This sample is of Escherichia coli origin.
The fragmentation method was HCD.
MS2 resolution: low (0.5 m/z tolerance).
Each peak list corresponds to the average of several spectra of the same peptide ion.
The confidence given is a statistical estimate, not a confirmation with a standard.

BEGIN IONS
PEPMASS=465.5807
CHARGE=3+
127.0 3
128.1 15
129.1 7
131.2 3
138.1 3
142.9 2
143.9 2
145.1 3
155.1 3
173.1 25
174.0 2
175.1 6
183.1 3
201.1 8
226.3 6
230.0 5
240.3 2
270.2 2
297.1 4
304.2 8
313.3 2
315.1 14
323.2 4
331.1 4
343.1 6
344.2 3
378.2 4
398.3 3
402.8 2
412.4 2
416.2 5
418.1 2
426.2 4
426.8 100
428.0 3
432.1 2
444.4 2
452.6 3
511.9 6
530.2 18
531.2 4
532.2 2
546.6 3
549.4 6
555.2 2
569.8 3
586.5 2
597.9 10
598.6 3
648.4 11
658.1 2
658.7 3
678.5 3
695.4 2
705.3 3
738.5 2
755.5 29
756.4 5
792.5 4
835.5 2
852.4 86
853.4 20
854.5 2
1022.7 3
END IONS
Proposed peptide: VTGN(deam)GLPPKPEER
Confidence: 99%
Chemical formula: C60H99N17O21 | Share of listed intensity explained: 67% | Bonds covered: 8 of 12 | Source protein: Cell division protein FtsN (ftsN, P29131) | Order not fixed by the main ion series: G3-N4, G5-L6, P8-K9, P10-E11
Marked peaks:
173.1 → a2
175.1 → y1
183.1 → b2-H2O
201.1 → b2
304.2 → y2
378.2 → y6(2+)
426.8 → y7(2+)
511.9 → y9(2+)
530.2 → y4
531.2 → y4+i
597.9 → y11(2+)
648.4 → y12(2+)
755.5 → y6
756.4 → y6+i
852.4 → y7
853.4 → y7+i